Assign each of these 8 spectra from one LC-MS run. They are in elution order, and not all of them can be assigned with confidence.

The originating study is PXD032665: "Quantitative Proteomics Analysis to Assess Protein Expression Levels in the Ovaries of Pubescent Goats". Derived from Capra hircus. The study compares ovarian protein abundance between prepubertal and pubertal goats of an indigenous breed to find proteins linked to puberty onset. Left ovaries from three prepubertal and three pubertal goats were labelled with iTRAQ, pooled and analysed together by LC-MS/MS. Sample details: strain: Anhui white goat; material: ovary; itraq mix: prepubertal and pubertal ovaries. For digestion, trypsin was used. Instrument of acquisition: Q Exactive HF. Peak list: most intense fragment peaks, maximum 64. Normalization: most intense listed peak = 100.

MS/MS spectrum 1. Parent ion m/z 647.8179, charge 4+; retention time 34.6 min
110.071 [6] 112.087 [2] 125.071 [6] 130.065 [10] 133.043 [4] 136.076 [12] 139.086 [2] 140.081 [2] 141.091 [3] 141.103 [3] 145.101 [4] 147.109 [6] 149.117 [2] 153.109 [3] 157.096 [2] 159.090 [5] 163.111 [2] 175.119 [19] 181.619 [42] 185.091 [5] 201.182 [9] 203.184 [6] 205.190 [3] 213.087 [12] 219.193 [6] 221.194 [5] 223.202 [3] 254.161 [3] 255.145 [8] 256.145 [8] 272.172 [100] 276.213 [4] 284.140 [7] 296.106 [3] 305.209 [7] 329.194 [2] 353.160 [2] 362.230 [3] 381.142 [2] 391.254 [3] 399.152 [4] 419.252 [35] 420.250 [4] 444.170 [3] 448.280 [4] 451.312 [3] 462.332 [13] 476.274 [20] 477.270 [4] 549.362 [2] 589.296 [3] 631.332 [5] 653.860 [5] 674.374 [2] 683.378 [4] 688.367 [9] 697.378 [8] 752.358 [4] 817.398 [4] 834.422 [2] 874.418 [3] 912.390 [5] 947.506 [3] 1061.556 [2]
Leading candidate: [+304.2054]-NPDAD[+57.0215]K[+304.2054]SPWC[+57.0215]YTTDPR
Chance of being right: 0.55
Alternatives: [+304.2054]-NPD[+57.0215]ADK[+304.2054]SPWC[+57.0215]YTTDPR (prob. 0.20); none of these (prob. 0.25)
Identified fragments, assuming the first: 112.09 = immonium R-NH3 | 133.04 = immonium C(cam) | 136.08 = immonium Y | 157.10 = int SP-CO | 159.09 = immonium W | 175.12 = y(1) | 185.09 = int SP | 213.09 = int PD | 254.16 = y(2)-H2O | 255.15 = y(2)-NH3 | 256.15 = int PW-CO | 272.17 = y(2) | 284.14 = int PW | 391.25 = a(1) | 419.25 = b(1) | 444.17 = int PWC[+57.0215] | 589.30 = y(5) | 631.33 = b(3) | 653.86 = b(6)²⁺ | 688.37 = b(7)-H2O²⁺ | 697.38 = b(7)²⁺ | 752.36 = y(6) | 874.42 = b(5) | 912.39 = y(7)

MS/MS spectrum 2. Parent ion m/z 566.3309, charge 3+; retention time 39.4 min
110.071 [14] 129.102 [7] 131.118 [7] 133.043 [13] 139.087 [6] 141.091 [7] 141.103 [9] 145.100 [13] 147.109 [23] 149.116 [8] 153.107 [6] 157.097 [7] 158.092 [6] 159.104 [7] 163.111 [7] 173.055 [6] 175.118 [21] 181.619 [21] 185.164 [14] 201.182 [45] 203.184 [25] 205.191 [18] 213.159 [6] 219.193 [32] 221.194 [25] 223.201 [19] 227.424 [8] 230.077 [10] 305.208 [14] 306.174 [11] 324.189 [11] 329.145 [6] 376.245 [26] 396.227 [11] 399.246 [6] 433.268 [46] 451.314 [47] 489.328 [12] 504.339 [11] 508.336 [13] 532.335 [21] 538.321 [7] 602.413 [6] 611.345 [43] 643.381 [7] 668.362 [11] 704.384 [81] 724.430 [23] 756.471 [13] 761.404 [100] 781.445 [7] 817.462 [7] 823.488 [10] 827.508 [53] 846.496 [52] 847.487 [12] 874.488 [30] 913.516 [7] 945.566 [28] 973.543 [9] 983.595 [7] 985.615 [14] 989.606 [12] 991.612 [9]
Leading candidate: [+304.2054]-AVGD[+57.0215]GIVLC[+57.0215]K[+304.2054]
Chance of being right: 0.65
Alternatives: none of these (prob. 0.35)
Identified fragments: 133.04 = immonium C(cam) | 305.21 = cleaved tag | 306.17 = y(2)²⁺ | 329.15 = int VGD[+57.0215] | 376.25 = b(1) | 451.31 = y(1) | 504.34 = a(3) | 532.34 = b(3) | 611.35 = y(2) | 704.38 = b(4) | 724.43 = y(3) | 761.40 = b(5) | 823.49 = y(4) | 846.50 = a(6) | 874.49 = b(6) | 973.54 = b(7)

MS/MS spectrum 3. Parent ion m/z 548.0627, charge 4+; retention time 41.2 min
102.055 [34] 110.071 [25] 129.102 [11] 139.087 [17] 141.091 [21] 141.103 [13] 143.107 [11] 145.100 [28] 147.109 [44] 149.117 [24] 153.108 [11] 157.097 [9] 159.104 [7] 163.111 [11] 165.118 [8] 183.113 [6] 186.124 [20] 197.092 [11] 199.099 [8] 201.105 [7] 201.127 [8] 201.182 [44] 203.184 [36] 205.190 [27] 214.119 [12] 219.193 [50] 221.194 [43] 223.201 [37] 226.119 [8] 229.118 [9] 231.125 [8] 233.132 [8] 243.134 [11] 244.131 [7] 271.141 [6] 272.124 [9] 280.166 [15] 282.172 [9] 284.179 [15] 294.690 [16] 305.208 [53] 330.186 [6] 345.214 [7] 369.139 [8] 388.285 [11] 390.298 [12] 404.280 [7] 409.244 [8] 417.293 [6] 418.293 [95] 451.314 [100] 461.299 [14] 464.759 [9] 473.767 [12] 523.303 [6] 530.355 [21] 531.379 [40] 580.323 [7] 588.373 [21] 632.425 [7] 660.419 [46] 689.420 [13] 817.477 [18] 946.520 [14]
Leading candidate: [+304.2054]-ILEVN[+0.9840]GVNVEGATHK[+304.2054]
Chance of being right: 0.85
Alternatives: none of these (prob. 0.15)
Calculated mass: 2188.2313 Da
Backbone bonds with an ion: 10 of 14
Order not fixed by the main ion series: V4-V7, G11-A12
Identified fragments: 102.06 = immonium E | 110.07 = immonium H | 272.12 = int VN[+0.9840]G | 294.69 = y(2)²⁺ | 305.21 = cleaved tag | 345.21 = y(3)²⁺ | 390.30 = a(1) | 409.24 = y(5)²⁺ | 418.29 = b(1) | 451.31 = y(1) | 464.76 = y(6)-H2O²⁺ | 473.77 = y(6)²⁺ | 523.30 = y(7)²⁺ | 531.38 = b(2) | 580.32 = y(8)²⁺ | 588.37 = y(2) | 632.43 = a(3) | 660.42 = b(3) | 689.42 = y(3) | 817.48 = y(5) | 946.52 = y(6)

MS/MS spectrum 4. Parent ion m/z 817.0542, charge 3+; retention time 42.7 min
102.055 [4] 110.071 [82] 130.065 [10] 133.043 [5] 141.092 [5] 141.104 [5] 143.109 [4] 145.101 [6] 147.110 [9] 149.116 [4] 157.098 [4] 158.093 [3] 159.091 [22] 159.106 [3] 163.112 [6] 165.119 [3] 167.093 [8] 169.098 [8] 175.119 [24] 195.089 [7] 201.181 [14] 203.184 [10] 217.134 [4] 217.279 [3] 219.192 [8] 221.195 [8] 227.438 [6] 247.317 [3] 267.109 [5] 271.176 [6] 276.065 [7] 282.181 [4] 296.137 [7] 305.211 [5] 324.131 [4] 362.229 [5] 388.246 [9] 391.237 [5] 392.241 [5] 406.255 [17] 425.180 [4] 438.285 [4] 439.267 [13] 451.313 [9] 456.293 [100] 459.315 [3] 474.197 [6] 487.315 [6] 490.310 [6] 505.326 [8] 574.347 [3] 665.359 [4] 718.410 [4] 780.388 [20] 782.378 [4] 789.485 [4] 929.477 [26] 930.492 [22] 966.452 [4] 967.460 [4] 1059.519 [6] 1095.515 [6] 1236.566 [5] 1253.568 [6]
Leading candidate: [+304.2054]-TVC[+57.0215]DWETGHEPFNDPALR at M+1
Chance of being right: 0.99
Alternatives: none
Calculated mass: 2447.1483 Da
Backbone bonds with an ion: 10 of 17
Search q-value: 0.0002
Order not fixed by the main ion series: T7-G8, H9-E10, P11-D14, P15-L17
Identified fragments: 102.06 = immonium E | 110.07 = immonium H | 133.04 = immonium C(cam) | 158.09 = y(1)-NH3 | 159.09 = immonium W | 167.09 = int GH-CO | 169.10 = int PA | 175.12 = y(1) | 195.09 = int GH | 267.11 = int HE | 271.18 = y(2)-NH3 | 276.07 = int C[+57.0215]D | 282.18 = int PAL | 305.21 = cleaved tag | 324.13 = int GHE | 406.26 = b(1) | 439.27 = y(4)-NH3 | 456.29 = y(4) | 474.20 = int WETG | 487.32 = b(2)-H2O | 505.33 = b(2) | 665.36 = b(3) | 780.39 = b(4) | 929.48 = y(8) | 966.45 = b(5) | 967.46 = b(5) isotope | 1095.52 = b(6) | 1253.57 = b(8)

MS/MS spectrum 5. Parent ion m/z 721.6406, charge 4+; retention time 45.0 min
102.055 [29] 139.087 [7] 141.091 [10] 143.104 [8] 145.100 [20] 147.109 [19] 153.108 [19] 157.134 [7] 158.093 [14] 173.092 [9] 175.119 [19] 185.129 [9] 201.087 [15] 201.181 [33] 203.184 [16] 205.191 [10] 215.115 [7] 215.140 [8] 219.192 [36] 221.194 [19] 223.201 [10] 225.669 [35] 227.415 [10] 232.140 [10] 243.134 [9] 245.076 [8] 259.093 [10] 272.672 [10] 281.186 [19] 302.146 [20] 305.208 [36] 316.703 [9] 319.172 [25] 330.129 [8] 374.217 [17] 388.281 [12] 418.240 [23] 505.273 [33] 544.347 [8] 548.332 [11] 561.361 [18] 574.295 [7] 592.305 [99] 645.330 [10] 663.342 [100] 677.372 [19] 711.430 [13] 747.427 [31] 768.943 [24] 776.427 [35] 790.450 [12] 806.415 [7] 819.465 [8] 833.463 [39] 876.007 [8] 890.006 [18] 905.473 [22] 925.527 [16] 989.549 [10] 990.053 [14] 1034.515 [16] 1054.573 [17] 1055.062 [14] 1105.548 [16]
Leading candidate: [+304.2054]-KQADLEK[+304.2054]DELAEELASSVSGR
Chance of being right: 0.90
Alternatives: K[+304.2054]QADLEK[+304.2054]DELAEELASSVSGR (prob. 0.10)
Calculated mass: 2882.5447 Da
Backbone bonds with an ion: 18 of 20
Protein's organism: Capra hircus
Order not fixed by the main ion series: K1-Q2, L5-E6
Identified fragments, assuming the first: 102.06 = immonium E | 157.13 = int LA-CO | 158.09 = y(1)-NH3 | 173.09 = int AE-CO | 175.12 = y(1) | 185.13 = int LA | 201.09 = int AE | 215.12 = y(2)-NH3 | 215.14 = int LE-CO | 232.14 = y(2) | 243.13 = int LE | 245.08 = int DE | 259.09 = int EE | 272.67 = b(2)-NH3²⁺ | 281.19 = b(2)²⁺ | 302.15 = y(3)-NH3 | 316.70 = b(3)²⁺ | 319.17 = y(3) | 330.13 = int AEE | 374.22 = b(4)²⁺ | 418.24 = y(4) | 505.27 = y(5) | 544.35 = b(2)-NH3 | 548.33 = int K[+304.2054]D | 561.36 = b(2) | 574.30 = y(6)-H2O | 592.31 = y(6) | 645.33 = y(7)-H2O | 663.34 = y(7) | 677.37 = int EK[+304.2054]D | 711.43 = b(7)²⁺ | 747.43 = b(4) | 768.94 = b(8)²⁺ | 776.43 = y(8) | 806.42 = int EK[+304.2054]DE | 833.46 = b(9)²⁺ | 890.01 = b(10)²⁺ | 905.47 = y(9) | 925.53 = b(11)²⁺ | 989.55 = b(6) | 990.05 = b(12)²⁺ | 1034.52 = y(10) | 1054.57 = b(13)²⁺ | 1105.55 = y(11)

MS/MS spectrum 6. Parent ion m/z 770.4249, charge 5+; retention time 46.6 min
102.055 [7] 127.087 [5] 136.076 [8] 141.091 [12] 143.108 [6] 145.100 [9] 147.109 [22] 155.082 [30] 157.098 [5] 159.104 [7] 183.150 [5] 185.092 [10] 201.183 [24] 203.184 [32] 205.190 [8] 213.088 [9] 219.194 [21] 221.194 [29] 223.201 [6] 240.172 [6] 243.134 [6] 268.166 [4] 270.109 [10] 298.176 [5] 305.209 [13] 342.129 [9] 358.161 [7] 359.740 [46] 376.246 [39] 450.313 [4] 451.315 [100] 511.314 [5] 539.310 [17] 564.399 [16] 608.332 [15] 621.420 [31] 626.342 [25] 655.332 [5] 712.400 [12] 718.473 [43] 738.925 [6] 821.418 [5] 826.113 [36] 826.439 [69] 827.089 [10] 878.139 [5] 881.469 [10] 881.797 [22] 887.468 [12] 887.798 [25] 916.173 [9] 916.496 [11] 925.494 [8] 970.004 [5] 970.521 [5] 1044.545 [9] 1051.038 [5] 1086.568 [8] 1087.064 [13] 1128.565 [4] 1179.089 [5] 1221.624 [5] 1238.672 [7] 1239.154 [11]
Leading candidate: [+304.2054]-AYSPLGSPDRPWAK[+304.2054]PEDPSILEDPGIK[+304.2054]
Chance of being right: 0.90
Alternatives: none
Calculated mass: 3847.0924 Da
Backbone bonds with an ion: 10 of 26
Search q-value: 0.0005
Specificity: one end was not made by the enzyme
Order not fixed by the main ion series: P4-K14, P15-D17, P18-S19, I20-D23
Identified fragments: 102.06 = immonium E | 127.09 = int PG-CO | 136.08 = immonium Y | 155.08 = int PG | 157.10 = int SP-CO | 185.09 = int SP | 213.09 = int PD | 243.13 = int LE | 268.17 = int PLG | 270.11 = int DPG | 298.18 = int SPL | 305.21 = cleaved tag | 342.13 = int PED | 358.16 = int LED | 359.74 = y(4)²⁺ | 376.25 = b(1) | 451.32 = y(1) | 511.31 = a(2) | 539.31 = b(2) | 564.40 = y(2) | 608.33 = b(3)-H2O | 621.42 = y(3) | 626.34 = b(3) | 712.40 = b(14)³⁺ | 718.47 = y(4) | 826.11 = b(17)³⁺ | 887.47 = b(19)³⁺ | 887.80 = b(19)³⁺ isotope

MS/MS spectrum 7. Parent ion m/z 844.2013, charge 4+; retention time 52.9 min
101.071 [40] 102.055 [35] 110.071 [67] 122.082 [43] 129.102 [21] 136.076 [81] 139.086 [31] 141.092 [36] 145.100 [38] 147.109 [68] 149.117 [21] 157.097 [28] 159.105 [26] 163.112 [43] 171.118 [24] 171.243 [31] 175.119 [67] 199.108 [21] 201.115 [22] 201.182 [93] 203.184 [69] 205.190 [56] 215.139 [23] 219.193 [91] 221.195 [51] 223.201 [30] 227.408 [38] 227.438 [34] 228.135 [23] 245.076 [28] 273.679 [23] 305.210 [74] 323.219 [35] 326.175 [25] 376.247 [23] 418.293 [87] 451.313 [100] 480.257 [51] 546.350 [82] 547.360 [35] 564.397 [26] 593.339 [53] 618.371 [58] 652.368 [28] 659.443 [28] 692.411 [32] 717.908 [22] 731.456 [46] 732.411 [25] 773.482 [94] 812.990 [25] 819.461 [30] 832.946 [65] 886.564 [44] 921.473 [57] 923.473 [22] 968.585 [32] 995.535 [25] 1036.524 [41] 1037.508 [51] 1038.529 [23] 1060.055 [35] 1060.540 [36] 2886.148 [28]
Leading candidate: [+304.2054]-LQLNIVEM[+15.9949]K[+304.2054]DENATLDGGDVLFTGR at M+1
Chance of being right: 0.80
Alternatives: [+304.2054]-LQLNIVEM[+15.9949]K[+304.2054]DEN[+0.9840]ATLDGGDVLFTGR (prob. 0.05)
Identified fragments, assuming the first: 101.07 = immonium Q | 102.06 = immonium E | 175.12 = y(1) | 305.21 = cleaved tag | 418.29 = b(1) | 480.26 = y(4) | 546.35 = b(2) | 593.34 = y(5) | 659.44 = b(3) | 692.41 = y(6) | 773.48 = b(4) | 886.56 = b(5) | 921.47 = y(9) | 1036.52 = y(10)

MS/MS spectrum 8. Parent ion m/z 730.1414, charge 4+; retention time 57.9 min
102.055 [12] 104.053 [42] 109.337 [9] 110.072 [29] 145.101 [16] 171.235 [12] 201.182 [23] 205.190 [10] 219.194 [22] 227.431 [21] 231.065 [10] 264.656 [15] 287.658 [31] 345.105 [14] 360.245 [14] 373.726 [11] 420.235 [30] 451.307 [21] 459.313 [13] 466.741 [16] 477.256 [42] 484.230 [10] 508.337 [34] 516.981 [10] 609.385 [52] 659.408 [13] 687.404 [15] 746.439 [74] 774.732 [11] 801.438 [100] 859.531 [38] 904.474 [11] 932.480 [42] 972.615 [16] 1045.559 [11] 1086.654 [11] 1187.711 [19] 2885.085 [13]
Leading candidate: unassigned